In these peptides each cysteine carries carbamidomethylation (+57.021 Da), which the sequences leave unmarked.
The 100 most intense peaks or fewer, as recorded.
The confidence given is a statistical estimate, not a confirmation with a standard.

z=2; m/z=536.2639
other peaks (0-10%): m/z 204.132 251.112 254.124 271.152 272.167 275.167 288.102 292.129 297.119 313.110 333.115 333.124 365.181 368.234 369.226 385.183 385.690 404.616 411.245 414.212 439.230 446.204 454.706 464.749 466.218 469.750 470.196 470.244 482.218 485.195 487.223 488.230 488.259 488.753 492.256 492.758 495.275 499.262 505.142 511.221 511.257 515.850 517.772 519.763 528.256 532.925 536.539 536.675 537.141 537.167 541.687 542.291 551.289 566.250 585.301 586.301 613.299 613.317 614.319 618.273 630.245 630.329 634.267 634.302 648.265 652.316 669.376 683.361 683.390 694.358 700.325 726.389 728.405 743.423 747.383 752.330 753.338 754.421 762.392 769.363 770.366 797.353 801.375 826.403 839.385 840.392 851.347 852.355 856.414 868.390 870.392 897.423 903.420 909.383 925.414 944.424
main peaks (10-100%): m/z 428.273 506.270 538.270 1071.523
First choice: NRTDFYAGK - 0.99
Mods: none
Theoretical neutral mass: 1070.5145 Da
Error: -1.2 ppm
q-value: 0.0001
Source protein: ATP synthase gamma chain (atpG, A5FL19)
Position in protein: 102-110
Taxon: Flavobacterium johnsoniae
Measured neutral mass: 1070.513 Da
Peak identities:
204.132: y2
275.167: y3
585.301: y5
700.325: y6
801.375: y7
271.152: b2
487.223: b4
797.353: b6
868.390: b7
925.414: b8
254.124: b2-NH3
470.196: b4-NH3
769.363: a6
840.392: a7
897.423: a8
1071.523: precursor
586.301: y5 isotope
770.366: a6 isotope

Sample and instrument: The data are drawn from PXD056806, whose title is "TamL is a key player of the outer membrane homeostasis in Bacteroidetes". The sample originates from Flavobacterium johnsoniae. Sample details: medium: CYE medium. Proteins were proteolysed with trypsin. Instrument = timsTOF Pro.